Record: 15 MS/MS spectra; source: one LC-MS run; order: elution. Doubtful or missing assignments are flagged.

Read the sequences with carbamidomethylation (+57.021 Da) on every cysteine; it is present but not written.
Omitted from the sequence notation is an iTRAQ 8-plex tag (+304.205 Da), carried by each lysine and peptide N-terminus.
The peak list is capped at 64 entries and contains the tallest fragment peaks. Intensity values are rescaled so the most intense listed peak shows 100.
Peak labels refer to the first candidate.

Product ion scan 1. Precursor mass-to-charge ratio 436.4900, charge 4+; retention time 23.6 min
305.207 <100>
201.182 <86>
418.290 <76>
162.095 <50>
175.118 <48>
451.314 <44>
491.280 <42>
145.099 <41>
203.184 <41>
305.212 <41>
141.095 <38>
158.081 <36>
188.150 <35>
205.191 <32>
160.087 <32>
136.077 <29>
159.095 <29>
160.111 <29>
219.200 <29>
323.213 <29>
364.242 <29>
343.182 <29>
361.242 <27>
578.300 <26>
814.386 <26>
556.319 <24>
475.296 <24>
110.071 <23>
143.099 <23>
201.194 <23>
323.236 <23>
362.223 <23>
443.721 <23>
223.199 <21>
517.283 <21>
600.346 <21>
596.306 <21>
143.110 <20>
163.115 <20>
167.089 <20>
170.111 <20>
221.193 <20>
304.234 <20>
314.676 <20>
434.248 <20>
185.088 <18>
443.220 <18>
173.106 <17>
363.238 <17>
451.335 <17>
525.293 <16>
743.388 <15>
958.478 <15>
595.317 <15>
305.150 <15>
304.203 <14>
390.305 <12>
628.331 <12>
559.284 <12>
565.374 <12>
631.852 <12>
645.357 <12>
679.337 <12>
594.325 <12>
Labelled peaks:
* 451.314 = y1
* 491.280 = b2
* 305.212 = cleaved tag
* 343.182 = b4++
* 814.386 = b5
* 110.071 = immonium H
* 600.346 = a3
* 314.676 = b3++
* 434.248 = b1
* 443.220 = b6++
* 628.331 = b3
Ranked matches:
#1 EGHGEAIM[Oxidation]FK	0.90
Elemental formula: C63[13C]14H123N19[15N]2O22S
Calculated mass: 1741.9283 Da
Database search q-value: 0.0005
From protein: Protein-arginine deiminase (PADI2, A0ABI8AK59)

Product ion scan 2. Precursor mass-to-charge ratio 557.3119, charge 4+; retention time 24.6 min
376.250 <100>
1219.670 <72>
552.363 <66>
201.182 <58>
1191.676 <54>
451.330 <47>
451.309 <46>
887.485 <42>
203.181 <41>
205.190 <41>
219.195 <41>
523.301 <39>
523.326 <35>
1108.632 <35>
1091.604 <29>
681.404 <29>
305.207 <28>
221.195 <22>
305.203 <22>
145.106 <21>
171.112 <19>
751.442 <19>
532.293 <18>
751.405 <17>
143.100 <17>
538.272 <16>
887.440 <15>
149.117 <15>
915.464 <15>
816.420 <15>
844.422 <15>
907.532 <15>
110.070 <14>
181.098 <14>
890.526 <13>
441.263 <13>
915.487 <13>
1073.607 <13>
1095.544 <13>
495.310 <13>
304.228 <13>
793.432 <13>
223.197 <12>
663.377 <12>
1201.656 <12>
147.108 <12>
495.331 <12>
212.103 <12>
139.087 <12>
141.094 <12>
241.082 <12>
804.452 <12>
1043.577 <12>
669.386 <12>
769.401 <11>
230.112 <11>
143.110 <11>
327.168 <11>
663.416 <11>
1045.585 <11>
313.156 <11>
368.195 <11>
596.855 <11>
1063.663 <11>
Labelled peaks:
* 376.250 = b1
* 1219.670 = b8
* 552.363 = y2
* 1191.676 = a8
* 523.326 = b2
* 1091.604 = b7
* 681.404 = y3
* 751.442 = b4
* 907.532 = b5
* 1073.607 = b7-H2O
* 1201.656 = b8-H2O
* 495.331 = a2
* 327.168 = int. QPT
Ranked matches:
#1 AFLDRPSQPTQETK	0.99
Elemental formula: C84[13C]14H160N26[15N]2O30
Calculated mass: 2225.2266 Da
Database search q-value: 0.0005
From protein: Thioredoxin-interacting protein (TXNIP, A0ABI8A7T7)

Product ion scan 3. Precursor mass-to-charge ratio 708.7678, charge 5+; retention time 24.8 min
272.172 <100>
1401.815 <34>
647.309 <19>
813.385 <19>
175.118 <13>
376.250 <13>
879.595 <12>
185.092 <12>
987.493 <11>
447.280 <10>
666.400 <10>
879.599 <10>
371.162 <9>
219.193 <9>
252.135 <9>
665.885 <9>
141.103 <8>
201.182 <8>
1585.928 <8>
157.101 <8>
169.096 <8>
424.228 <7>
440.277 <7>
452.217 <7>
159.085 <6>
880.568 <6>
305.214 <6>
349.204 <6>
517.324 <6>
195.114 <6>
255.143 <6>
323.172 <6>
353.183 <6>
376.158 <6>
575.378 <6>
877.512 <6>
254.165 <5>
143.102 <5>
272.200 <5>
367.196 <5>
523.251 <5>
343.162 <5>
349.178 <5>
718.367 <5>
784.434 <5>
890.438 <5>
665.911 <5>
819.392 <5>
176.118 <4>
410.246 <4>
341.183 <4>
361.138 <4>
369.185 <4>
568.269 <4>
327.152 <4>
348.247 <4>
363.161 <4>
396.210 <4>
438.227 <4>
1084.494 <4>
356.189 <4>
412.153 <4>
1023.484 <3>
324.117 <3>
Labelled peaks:
* 272.172 = y2
* 1401.815 = b9
* 647.309 = y5
* 175.118 = y1
* 376.250 = b1
* 879.595 = b3
* 185.092 = int. PS
* 987.493 = y9
* 447.280 = b2
* 252.135 = int. PGP
* 141.103 = int. PA-CO
* 1585.928 = b11
* 169.096 = int. PA
* 452.217 = int. PGPAE
* 305.214 = cleaved tag
* 517.324 = b5++
* 195.114 = int. PP
* 255.143 = y2-NH3
* 323.172 = int. PGPA
* 353.183 = int. APSP
* 877.512 = b13++
* 367.196 = int. PPAT
* 523.251 = int. PGPAEA
* 343.162 = int. ASPS
* 890.438 = y8
* 665.911 = b8++
* 819.392 = y7
* 341.183 = int. PATA
* 369.185 = y3-H2O
Ranked matches:
#1 AAKPGPAEAPSPAASPSGESSPPATAPYDPR	0.90
Elemental formula: C141[13C]14H243N41[15N]2O51
Calculated mass: 3538.8153 Da
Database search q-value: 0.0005
From protein: C3H1-type domain-containing protein (ZC3H4, A0ABI7ZXK0)

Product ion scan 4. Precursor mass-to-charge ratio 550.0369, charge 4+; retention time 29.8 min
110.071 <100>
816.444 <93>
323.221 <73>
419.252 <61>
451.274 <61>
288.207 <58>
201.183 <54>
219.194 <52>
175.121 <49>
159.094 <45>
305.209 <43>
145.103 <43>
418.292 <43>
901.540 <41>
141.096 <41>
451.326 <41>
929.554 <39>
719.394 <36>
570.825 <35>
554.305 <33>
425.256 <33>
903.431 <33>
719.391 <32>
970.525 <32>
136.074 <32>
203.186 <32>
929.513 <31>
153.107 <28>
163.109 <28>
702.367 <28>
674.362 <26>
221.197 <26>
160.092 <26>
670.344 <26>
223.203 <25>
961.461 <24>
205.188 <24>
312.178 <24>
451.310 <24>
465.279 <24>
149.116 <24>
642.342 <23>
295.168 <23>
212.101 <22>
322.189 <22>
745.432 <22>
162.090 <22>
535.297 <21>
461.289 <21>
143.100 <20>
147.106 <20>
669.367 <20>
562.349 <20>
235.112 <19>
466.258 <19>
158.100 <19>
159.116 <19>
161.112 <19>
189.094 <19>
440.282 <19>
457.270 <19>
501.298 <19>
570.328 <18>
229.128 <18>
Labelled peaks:
* 110.071 = immonium H
* 816.444 = b4
* 175.121 = y1
* 719.394 = b3
* 570.825 = b7++
* 554.305 = y4
* 425.256 = y3
* 903.431 = y7
* 702.367 = b3-NH3
* 312.178 = y2
* 465.279 = b5++
Ranked matches:
#1 REEPLPNPGSFDELHR	0.99
Elemental formula: C89[13C]7H149N28[15N]O30
Calculated mass: 2196.1230 Da
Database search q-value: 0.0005
From protein: Translocase of outer mitochondrial membrane 40 like (TOMM40L, A0ABI7XZQ7)

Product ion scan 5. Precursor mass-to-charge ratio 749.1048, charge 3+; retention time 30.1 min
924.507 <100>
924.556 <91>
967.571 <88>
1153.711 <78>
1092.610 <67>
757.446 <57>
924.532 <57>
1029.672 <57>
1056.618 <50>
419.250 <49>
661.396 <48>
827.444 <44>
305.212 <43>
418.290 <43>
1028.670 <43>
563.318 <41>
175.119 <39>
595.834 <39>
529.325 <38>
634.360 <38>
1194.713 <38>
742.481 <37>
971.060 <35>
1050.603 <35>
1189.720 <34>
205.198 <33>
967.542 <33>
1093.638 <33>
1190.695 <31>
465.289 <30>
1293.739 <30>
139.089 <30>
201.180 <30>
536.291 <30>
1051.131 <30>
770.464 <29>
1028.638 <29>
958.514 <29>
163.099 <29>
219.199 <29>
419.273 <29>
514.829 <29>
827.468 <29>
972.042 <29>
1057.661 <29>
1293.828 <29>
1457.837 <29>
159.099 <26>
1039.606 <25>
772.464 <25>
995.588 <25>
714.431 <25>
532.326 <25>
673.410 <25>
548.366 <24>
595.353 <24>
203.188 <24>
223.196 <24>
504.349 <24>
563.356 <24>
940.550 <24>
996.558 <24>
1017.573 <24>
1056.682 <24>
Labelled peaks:
* 1153.711 = b8
* 1092.610 = y11
* 924.532 = y9
* 661.396 = b10++
* 305.212 = cleaved tag
* 418.290 = b1
* 175.119 = y1
* 529.325 = b2-NH3
* 971.060 = b17-NH3++
* 770.464 = y7
* 827.468 = y8
* 1457.837 = b12-H2O
* 1039.606 = b7-NH3
* 772.464 = b4-NH3
* 673.410 = y6
* 940.550 = b6-NH3
Ranked matches:
#1 LQSRPAVPPAPGPGQVTLR	0.90
Elemental formula: C93[13C]7H169N30[15N]O27
Calculated mass: 2244.3009 Da
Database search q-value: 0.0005
From protein: Enoyl reductase (ER) domain-containing protein (VAT1, A0ABI7WPM1)

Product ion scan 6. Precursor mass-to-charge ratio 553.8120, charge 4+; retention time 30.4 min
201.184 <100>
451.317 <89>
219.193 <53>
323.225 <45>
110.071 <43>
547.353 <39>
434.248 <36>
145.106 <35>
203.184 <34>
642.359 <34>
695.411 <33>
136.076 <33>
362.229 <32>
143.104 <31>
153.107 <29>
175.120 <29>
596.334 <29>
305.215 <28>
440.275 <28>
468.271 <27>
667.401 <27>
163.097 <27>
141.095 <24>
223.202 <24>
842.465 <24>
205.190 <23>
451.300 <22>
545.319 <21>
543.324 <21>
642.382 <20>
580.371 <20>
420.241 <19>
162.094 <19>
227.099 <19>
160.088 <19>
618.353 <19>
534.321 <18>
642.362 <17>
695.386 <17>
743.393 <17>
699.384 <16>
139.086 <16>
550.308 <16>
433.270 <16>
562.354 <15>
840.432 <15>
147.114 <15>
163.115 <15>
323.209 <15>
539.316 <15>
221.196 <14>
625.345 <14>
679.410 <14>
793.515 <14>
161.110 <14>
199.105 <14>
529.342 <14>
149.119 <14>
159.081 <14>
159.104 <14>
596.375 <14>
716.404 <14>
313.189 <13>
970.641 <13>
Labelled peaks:
* 362.229 = b1
* 543.324 = b5++
* 534.321 = b5-H2O++
* 743.393 = y6
Ranked matches:
#1 GKGFSVVADTPELQR	0.90
Elemental formula: C84[13C]14H162N26[15N]2O29
Calculated mass: 2211.2473 Da
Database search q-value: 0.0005
From protein: LIM and SH3 domain protein 1 (LASP1, A0ABI8AEU2)

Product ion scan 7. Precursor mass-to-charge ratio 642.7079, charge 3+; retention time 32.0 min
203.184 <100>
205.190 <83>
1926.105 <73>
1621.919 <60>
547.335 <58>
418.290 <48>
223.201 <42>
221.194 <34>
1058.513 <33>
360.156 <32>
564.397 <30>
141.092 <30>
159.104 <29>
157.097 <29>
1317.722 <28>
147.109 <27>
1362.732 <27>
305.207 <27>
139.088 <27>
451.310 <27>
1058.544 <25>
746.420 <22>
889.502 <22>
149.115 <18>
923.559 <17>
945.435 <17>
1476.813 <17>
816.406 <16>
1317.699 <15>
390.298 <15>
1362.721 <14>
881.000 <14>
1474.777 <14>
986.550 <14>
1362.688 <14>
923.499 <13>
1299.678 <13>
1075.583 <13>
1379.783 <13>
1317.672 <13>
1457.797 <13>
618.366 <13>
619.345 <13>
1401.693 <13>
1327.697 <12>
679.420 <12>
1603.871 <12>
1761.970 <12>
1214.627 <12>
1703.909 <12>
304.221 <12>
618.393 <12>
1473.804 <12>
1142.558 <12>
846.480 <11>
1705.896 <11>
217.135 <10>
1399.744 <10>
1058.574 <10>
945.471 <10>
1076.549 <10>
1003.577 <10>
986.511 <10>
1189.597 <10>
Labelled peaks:
* 1926.105 = precursor
* 547.335 = b2
* 418.290 = b1
* 564.397 = y2
* 1362.732 = b9
* 305.207 = cleaved tag
* 451.310 = y1
* 746.420 = b4
* 923.559 = y5
* 390.298 = a1
* 986.550 = b6-NH3
* 1379.783 = y9
* 1457.797 = b10-H2O
* 618.366 = b3
* 679.420 = y3
* 1003.577 = b6
Ranked matches:
#1 LEAQTRPFDLK	0.99
Elemental formula: C73[13C]14H144N22[15N]2O24
Calculated mass: 1925.1196 Da
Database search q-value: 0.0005
From protein: Myosin-7 (MYH7, A0ABI7YM36)

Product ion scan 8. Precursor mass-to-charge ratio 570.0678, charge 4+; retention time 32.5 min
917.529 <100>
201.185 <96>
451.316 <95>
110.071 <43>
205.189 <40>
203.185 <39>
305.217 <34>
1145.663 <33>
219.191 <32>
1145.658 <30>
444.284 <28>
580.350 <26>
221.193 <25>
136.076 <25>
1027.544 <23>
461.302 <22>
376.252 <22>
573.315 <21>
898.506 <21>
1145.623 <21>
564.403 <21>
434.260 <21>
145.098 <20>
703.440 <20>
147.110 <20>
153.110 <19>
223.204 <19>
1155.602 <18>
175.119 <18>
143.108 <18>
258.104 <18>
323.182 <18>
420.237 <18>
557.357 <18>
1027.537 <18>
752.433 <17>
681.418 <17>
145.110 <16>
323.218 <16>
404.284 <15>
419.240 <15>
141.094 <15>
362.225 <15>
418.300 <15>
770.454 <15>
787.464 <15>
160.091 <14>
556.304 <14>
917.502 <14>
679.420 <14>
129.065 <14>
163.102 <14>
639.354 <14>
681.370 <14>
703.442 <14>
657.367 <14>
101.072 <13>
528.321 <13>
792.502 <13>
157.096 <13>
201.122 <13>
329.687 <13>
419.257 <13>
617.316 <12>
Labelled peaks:
* 451.316 = y1
* 110.071 = immonium H
* 580.350 = y2
* 1027.544 = b6
* 898.506 = b5
* 1155.602 = b7
* 752.433 = b4-H2O
* 681.418 = y3
* 770.454 = b4
* 556.304 = b2
* 639.354 = b3-H2O
* 681.370 = y9-H2O++
* 657.367 = b3
* 101.072 = immonium Q
* 528.321 = a2
* 419.257 = b1
Ranked matches:
#1 NHTLQEQVTQLTEK	0.99
Elemental formula: C84[13C]14H165N27[15N]2O32
Calculated mass: 2276.2586 Da
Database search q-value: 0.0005
From protein: Early endosome antigen 1 (EEA1, A0ABI7XHW7)

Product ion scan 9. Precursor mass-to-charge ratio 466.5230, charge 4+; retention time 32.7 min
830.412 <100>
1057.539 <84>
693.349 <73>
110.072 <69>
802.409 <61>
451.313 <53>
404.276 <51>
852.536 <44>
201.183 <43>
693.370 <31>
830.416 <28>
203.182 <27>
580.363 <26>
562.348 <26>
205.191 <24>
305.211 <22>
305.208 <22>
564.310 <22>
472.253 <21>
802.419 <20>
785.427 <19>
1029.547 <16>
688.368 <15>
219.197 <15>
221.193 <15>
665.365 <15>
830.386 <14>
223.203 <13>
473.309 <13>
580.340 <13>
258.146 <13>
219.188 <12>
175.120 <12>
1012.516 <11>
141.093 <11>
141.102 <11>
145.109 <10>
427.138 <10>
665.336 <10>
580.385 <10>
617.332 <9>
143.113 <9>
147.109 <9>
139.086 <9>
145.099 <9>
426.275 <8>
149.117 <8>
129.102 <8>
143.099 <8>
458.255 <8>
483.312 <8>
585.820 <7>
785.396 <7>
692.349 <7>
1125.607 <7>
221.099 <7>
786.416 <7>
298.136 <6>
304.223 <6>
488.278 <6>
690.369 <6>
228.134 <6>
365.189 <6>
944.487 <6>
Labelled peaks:
* 830.412 = b4
* 1057.539 = b6
* 693.349 = b3
* 110.072 = immonium H
* 451.313 = y1
* 404.276 = b1
* 580.363 = y2
* 562.348 = y2-H2O
* 305.211 = cleaved tag
* 564.310 = b2
* 472.253 = b5++
* 802.419 = a4
* 1029.547 = a6
* 665.365 = a3
* 427.138 = int. CEH
* 585.820 = b7++
* 228.134 = int. LN
Ranked matches:
#1 VCEHLNLLEK	0.90
Elemental formula: C68[13C]14H139N21[15N]2O23S
Calculated mass: 1862.0545 Da
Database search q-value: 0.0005

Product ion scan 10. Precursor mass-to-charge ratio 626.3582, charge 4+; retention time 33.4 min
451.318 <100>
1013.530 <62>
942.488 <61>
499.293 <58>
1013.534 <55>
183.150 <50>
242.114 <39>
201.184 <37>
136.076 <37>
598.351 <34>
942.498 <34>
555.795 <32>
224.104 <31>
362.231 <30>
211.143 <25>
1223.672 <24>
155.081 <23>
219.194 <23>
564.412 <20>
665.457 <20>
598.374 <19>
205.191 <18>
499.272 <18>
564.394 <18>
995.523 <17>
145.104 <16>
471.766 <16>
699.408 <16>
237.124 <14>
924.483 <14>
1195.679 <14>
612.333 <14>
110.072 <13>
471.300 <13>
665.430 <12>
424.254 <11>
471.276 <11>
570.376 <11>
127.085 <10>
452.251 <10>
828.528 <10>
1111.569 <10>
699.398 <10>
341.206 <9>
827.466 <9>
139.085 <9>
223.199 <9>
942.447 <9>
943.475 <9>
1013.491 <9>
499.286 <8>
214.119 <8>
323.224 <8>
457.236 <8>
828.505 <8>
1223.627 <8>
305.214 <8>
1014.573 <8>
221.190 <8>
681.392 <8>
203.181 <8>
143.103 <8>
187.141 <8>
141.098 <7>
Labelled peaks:
* 451.318 = y1
* 1013.530 = b7
* 499.293 = b2
* 183.150 = int. PI-CO
* 242.114 = int. PGS
* 136.076 = immonium Y
* 598.351 = b3
* 942.498 = b6
* 555.795 = b8++
* 224.104 = int. PGS-H2O
* 362.231 = b1
* 211.143 = int. PI
* 1223.672 = b9
* 155.081 = int. PG
* 665.457 = y3
* 564.394 = y2
* 995.523 = b7-H2O
* 699.408 = b4
* 924.483 = b6-H2O
* 1195.679 = a9
* 612.333 = b9++
* 110.072 = immonium H
* 471.300 = y5++
* 570.376 = a3
* 127.085 = int. PG-CO
* 452.251 = int. PIPGS
* 341.206 = b4-H2O++
* 827.466 = b5
* 828.505 = y4
* 305.214 = cleaved tag
* 681.392 = b4-H2O
Ranked matches:
#1 GHVTQDAPIPGSPLYTIK	0.99
Elemental formula: C100[13C]14H184N28[15N]2O32
Calculated mass: 2501.4103 Da
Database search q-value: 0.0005
From protein: 116 kDa U5 small nuclear ribonucleoprotein component (EFTUD2, A0ABI7WSW4)

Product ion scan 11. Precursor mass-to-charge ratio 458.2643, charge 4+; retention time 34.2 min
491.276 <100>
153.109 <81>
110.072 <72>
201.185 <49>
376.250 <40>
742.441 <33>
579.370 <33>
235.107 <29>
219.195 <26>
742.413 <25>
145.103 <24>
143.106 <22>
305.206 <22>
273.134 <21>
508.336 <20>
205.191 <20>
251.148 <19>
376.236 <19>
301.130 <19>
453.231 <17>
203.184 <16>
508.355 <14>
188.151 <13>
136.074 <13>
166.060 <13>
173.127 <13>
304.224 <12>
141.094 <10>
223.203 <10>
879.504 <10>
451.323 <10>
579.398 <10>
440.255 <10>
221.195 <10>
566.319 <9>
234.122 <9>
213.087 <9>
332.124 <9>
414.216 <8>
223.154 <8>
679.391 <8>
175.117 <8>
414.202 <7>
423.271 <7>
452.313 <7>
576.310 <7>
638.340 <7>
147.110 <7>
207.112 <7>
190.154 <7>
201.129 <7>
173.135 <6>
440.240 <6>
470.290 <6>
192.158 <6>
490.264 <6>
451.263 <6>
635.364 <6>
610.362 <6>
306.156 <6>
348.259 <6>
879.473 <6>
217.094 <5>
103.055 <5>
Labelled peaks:
* 453.231 = y3
* 566.319 = y4
* 679.391 = y5
* 175.117 = y1
* 470.290 = b3++
* 306.156 = y2
Ranked matches:
#1 SKDPDILFMR	0.90
Elemental formula: C68[13C]14H136N20[15N]2O22S
Calculated mass: 1829.0331 Da
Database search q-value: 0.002
From protein: RAS p21 protein activator 1 (RASA1, A0ABI7YJ54)

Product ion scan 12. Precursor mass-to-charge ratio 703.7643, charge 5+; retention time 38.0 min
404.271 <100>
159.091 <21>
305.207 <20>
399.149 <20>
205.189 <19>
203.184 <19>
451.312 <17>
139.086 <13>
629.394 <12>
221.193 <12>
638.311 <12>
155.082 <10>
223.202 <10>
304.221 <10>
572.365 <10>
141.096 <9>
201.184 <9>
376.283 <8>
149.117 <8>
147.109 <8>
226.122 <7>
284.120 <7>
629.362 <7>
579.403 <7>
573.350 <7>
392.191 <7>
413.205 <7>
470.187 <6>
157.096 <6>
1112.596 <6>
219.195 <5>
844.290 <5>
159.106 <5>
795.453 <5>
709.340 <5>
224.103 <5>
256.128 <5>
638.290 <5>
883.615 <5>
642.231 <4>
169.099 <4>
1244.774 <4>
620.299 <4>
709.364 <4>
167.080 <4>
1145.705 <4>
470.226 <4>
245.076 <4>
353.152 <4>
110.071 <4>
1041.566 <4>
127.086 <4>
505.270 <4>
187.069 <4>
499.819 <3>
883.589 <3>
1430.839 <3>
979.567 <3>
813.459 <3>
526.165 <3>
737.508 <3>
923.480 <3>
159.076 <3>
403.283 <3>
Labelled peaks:
* 404.271 = b1
* 159.091 = immonium W
* 305.207 = cleaved tag
* 451.312 = y1
* 629.394 = b4
* 572.365 = b3
* 376.283 = a1
* 573.350 = y4++
* 1112.596 = b9
* 795.453 = b6-H2O
* 883.615 = y2
* 1244.774 = y5
* 1145.705 = y4
* 1041.566 = b8
* 499.819 = y3++
* 1430.839 = y6
* 813.459 = b6
Ranked matches:
#1 VPAGPSLDAPGEDAGDSDEWVFDKK	0.90
Elemental formula: C135[13C]21H240N37[15N]3O51
Calculated mass: 3513.8032 Da
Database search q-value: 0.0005
From protein: Myosin binding protein C3 (MYBPC3, A0ABI7YZK1)

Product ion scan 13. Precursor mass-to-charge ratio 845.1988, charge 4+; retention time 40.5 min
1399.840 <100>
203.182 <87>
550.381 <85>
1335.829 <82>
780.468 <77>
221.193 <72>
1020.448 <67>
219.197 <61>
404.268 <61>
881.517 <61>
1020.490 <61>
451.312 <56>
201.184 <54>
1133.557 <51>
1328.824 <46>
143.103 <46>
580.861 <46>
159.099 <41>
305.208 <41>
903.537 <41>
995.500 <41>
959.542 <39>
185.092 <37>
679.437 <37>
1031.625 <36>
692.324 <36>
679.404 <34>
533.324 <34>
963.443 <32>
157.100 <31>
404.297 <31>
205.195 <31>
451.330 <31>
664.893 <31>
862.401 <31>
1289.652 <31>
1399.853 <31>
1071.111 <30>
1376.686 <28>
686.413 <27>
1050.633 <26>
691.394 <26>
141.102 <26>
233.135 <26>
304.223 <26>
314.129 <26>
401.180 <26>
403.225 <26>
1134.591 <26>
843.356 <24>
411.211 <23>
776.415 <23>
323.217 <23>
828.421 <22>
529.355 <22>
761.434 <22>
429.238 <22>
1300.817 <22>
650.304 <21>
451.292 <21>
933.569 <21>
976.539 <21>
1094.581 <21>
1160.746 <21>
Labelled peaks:
* 1020.490 = y9
* 1133.557 = y10
* 1328.824 = b8
* 580.861 = b6++
* 963.443 = y8
* 862.401 = y7
* 1289.652 = y12
* 1399.853 = b9
* 1376.686 = y13
* 403.225 = y3
* 1300.817 = a8
* 1160.746 = b6
Ranked matches:
#1 SPKPAAPAAPPFSSSSGVLGTGLCELDR	0.90
Elemental formula: C134[13C]14H241N39[15N]2O46S
Calculated mass: 3376.7910 Da
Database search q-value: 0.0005
From protein: Solute carrier family 5 member 2 (SLC5A2, A0ABI7Y3G9)

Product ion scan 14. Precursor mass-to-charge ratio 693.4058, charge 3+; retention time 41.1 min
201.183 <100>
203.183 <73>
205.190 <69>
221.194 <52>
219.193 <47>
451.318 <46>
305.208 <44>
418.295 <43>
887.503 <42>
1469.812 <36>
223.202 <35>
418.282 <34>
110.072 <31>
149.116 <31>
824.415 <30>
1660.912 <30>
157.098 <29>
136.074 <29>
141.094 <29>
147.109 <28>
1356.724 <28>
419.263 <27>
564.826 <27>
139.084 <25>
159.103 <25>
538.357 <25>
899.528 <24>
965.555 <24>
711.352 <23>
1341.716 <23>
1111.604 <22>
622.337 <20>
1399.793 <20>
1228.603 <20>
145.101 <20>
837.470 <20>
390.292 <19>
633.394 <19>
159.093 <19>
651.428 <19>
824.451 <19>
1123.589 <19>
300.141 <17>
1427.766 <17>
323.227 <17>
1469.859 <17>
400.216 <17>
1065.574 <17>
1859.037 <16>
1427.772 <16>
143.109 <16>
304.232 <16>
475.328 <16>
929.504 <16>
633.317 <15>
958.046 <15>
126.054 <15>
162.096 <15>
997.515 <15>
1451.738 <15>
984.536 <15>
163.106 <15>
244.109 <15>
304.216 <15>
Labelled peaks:
* 451.318 = y1
* 418.295 = b1
* 1660.912 = y12
* 564.826 = b7++
* 538.357 = y2
* 899.528 = b5-NH3
* 1111.604 = b7-NH3
* 1399.793 = y10-H2O
* 633.394 = a3
* 159.093 = immonium W
* 651.428 = y3
* 1427.772 = b10
Ranked matches:
#1 LGWVRPDLGELSK	0.90
Elemental formula: C81[13C]14H156N24[15N]2O25
Calculated mass: 2077.2145 Da
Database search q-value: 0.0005
From protein: NADH dehydrogenase [ubiquinone] 1 alpha subcomplex subunit 8 (NDUFA8, A0ABI7XNX8)

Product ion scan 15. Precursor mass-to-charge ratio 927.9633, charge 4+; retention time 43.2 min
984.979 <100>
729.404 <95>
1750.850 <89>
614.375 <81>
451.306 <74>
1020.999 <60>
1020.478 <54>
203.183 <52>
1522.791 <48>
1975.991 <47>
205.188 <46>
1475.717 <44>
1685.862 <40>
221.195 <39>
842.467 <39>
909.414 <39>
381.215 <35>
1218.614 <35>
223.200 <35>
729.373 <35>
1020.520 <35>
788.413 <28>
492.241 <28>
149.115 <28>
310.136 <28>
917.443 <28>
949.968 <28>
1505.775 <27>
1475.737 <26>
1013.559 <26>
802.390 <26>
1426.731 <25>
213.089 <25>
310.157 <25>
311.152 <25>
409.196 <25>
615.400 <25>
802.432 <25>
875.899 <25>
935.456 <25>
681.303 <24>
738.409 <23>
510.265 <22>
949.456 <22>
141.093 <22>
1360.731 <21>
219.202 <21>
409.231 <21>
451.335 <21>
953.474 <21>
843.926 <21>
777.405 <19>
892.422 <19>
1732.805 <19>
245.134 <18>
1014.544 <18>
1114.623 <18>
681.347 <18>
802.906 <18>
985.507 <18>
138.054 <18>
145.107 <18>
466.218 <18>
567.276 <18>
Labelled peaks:
* 984.979 = b11++
* 729.404 = y3
* 1750.850 = b9
* 614.375 = y2
* 451.306 = y1
* 1522.791 = y11
* 1975.991 = b12-CH4SO
* 729.373 = b7-H2O++
* 1020.520 = b12++
* 310.136 = int. PPD
* 1505.775 = y11-NH3
* 1475.737 = b7
* 1013.559 = y6
* 949.456 = b10++
* 1360.731 = b6
* 1732.805 = b9-H2O
* 1114.623 = y7
* 567.276 = int. PPDVTG
Ranked matches:
#1 FSKEEMDQM[Oxidation]FAAFPPDVTGNLDYK	0.75
#2 FSKEEM[Oxidation]DQMFAAFPPDVTGNLDYK	0.15
The peaks do not settle the modification site.

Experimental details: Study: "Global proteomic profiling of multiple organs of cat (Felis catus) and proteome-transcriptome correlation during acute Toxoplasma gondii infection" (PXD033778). The sample under study is from Felis catus. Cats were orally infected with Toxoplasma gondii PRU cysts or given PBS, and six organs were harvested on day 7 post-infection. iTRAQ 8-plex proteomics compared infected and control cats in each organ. The sample: time: 7 days post-infection. Protease: trypsin. Mass spectrometer used: TripleTOF 5600.